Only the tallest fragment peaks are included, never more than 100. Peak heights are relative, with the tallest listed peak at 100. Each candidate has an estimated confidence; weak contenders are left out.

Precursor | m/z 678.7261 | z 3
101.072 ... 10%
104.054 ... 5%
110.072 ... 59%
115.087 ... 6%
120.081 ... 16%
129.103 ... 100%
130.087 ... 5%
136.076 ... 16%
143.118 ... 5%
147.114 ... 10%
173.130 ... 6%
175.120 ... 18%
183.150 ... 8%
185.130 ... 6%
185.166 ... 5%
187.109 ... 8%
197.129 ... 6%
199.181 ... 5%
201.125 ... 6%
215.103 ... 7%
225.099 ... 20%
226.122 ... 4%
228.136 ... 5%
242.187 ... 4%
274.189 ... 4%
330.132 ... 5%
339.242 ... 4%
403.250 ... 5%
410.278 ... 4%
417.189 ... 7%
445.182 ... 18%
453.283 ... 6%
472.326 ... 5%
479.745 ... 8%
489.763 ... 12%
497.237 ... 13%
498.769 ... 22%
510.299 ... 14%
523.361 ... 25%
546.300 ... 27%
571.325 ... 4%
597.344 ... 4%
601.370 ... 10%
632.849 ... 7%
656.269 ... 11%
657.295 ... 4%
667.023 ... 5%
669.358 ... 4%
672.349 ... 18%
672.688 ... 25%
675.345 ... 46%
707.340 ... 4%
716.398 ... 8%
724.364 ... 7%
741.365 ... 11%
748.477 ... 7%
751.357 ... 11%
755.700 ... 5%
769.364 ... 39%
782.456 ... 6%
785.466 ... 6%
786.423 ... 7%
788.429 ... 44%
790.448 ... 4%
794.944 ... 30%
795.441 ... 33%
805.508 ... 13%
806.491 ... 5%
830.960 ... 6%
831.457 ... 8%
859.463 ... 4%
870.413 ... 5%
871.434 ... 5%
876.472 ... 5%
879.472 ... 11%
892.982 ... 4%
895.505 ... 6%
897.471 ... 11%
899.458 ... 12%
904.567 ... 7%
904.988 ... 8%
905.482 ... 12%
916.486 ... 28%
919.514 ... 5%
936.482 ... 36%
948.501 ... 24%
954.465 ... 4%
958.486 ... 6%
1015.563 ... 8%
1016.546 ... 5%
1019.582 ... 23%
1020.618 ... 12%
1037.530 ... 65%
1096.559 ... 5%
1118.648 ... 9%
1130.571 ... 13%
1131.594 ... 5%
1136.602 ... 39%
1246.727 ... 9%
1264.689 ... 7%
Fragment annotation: y1 +R at 175.120, y2 +V at 274.189, y5 +GNT at 546.300, y6 +E at 675.345, y7 +I at 788.429, y8 +Q at 916.486, y9 +V at 1015.563, y10 +D at 1130.571, y17(2+) at 904.988, b3 +KPI at 339.242, b4 +A at 410.278, b5 +L at 523.361, b7 +PQ at 748.477, b8 +G at 805.508, b8(2+) at 403.250, b9 +V at 904.567, b10 +D at 1019.582, b10(2+) at 510.299, b11 +V at 1118.648, b12 +Q at 1246.727, y8-17 at 899.458, b4-17(2+) at 197.129, int. PQGVD at 497.237, immonium Q at 101.072, y17(2+) iso1 at 905.482
Proposed peptide: KPIALPQGVDVQIEGNTVR - 90%
Mods: none
Elemental formula: C89H152N26O28
Monoisotopic mass: 2033.1269 Da
Intensity explained: 28%
Backbone bonds with an ion: 14 of 18
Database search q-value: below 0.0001
Observed mass: 2033.156 Da
Residues the ladder does not order: K1-P2, P6-Q7, G15-T17
Probably mixed in: HSGYPGGLKVTGYDELLAR, charge 3, m/z 678.36; its peaks: b2 at 225.099, b4 at 445.182, y4 at 472.326, y5 at 601.370, y6 at 716.398, b8 at 769.364, y8 at 936.482, y9 at 1037.530, y10 at 1136.602, y11 at 1264.689

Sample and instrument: Source organism: Desulfofundulus sp. TPOSR. Sample details: strain: TPOSR (DSM 110707); genome: GCF_011393055.1; material: cells; treatment: lactate (20 mM) as electron donor; time: mid-exponential phase. Proteins were cut into peptides with trypsin. Spectra from Orbitrap Exploris 480, fragmentation method HCD.